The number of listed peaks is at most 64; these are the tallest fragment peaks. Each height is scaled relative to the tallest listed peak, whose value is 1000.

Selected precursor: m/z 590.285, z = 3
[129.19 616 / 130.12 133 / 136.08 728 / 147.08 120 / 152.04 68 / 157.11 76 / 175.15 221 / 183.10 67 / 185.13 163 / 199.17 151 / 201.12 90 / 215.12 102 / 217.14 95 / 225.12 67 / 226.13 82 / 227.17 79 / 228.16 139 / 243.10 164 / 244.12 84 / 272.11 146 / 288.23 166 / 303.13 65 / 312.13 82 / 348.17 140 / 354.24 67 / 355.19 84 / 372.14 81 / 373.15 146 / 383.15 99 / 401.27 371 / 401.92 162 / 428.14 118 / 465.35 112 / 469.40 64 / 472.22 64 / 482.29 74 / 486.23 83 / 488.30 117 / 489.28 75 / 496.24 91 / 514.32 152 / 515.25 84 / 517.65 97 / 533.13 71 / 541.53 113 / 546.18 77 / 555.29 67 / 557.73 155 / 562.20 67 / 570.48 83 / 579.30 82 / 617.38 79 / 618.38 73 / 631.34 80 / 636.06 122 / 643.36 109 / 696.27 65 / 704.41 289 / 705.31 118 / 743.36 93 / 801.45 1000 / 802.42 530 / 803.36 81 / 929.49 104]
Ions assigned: {"y1-H2O": 157.11, "y1": 175.15, "b2-H3PO4": 185.13, "y3^2 or b4-H3PO4^2": 201.12, "b3-H3PO4": 272.11, "y2": 288.23, "b7-H3PO4^2": 372.14, "y3": 401.27, "y8^2": 465.35, "y4": 488.30, "b5-H3PO4": 514.32, "b9^2": 533.13, "p-H3PO4^3": 557.73, "y10-H2O^2": 570.48, "y10^2": 579.30, "y5": 617.38, "y11^2 or b12-H3PO4^2": 636.06, "b6-H3PO4": 643.36, "y6": 704.41, "y6+i": 705.31, "y7 or y14^2": 801.45, "y8": 929.49}
Best match: S(+79.97)DSELEVKPSESLLR (0.55); else SDS(+79.97)ELEVKPSESLLR (0.40)
Taxon: Mus musculus

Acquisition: Organism of origin: Mus musculus. Analysis was carried out on Orbitrap Fusion Lumos. The fragment scans are low resolution (about ±0.5 m/z).